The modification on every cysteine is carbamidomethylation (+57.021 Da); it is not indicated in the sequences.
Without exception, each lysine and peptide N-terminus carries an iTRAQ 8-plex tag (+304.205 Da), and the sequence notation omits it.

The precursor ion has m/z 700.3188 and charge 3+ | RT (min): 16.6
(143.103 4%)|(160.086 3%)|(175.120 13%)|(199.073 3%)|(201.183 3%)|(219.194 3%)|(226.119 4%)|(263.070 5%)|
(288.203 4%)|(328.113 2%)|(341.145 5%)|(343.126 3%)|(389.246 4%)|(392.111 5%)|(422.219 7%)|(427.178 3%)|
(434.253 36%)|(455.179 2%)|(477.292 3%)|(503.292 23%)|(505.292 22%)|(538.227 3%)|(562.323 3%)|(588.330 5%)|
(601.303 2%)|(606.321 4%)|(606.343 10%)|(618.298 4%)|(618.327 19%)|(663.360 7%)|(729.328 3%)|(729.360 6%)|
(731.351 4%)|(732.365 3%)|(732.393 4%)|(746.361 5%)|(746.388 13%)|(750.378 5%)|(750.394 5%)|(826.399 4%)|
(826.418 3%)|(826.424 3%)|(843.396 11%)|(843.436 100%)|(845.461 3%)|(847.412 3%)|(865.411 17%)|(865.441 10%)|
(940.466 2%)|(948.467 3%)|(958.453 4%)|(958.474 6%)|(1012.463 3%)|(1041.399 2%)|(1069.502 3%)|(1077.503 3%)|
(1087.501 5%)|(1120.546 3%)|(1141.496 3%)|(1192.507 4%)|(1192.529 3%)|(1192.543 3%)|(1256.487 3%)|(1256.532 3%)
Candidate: EATGSDM(+15.99)EDPQDNTLR (confidence 99%)
Mods: oxidation on M7; Molecular formula: C76[13C]7H135N24[15N]O36S; Theoretical neutral mass: 2097.9427 Da; Intensity explained: 76%; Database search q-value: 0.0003; Taxon: Felis catus; Observed mass: 2097.935 Da
Identified fragments:
(143.103 4%) = ?|(160.086 3%) = ?|(175.120 13%) = y1|(199.073 3%) = ?|(201.183 3%) = ?|(219.194 3%) = ?|(226.119 4%) = int. PQ|(263.070 5%) = int. DM(+15.99)|
(288.203 4%) = y2|(328.113 2%) = ?|(341.145 5%) = int. DPQ|(343.126 3%) = ?|(389.246 4%) = y3|(392.111 5%) = int. DM(+15.99)E|(422.219 7%) = y7^2+|(427.178 3%) = ?|
(434.253 36%) = b1|(455.179 2%) = ?|(477.292 3%) = a2|(503.292 23%) = y4|(505.292 22%) = b2|(538.227 3%) = ?|(562.323 3%) = ?|(588.330 5%) = b3-H2O|
(601.303 2%) = y5-NH3|(606.321 4%) = ?|(606.343 10%) = b3|(618.298 4%) = ?|(618.327 19%) = y5|(663.360 7%) = b4|(729.328 3%) = ?|(729.360 6%) = y6-NH3|
(731.351 4%) = ?|(732.365 3%) = ?|(732.393 4%) = b5-H2O|(746.361 5%) = ?|(746.388 13%) = y6|(750.378 5%) = ?|(750.394 5%) = b5|(826.399 4%) = y7-NH3|
(826.418 3%) = ?|(826.424 3%) = ?|(843.396 11%) = ?|(843.436 100%) = y7|(845.461 3%) = ?|(847.412 3%) = b6-H2O|(865.411 17%) = b6|(865.441 10%) = ?|
(940.466 2%) = y8-H2O|(948.467 3%) = ?|(958.453 4%) = y8|(958.474 6%) = ?|(1012.463 3%) = b7|(1041.399 2%) = ?|(1069.502 3%) = y9-H2O|(1077.503 3%) = b8-CH4SO|
(1087.501 5%) = y9|(1120.546 3%) = ?|(1141.496 3%) = b8|(1192.507 4%) = ?|(1192.529 3%) = b9-CH4SO|(1192.543 3%) = ?|(1256.487 3%) = ?|(1256.532 3%) = b9

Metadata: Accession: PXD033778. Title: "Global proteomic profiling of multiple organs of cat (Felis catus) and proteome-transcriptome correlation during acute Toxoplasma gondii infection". The sample was obtained from Felis catus. Cats were orally infected with Toxoplasma gondii PRU cysts or given PBS, and six organs were harvested on day 7 post-infection. iTRAQ 8-plex proteomics compared infected and control cats in each organ. The sample: time: 7 days post-infection. The peptides result from digestion with trypsin. Measurements were performed with TripleTOF 5600 as the instrument.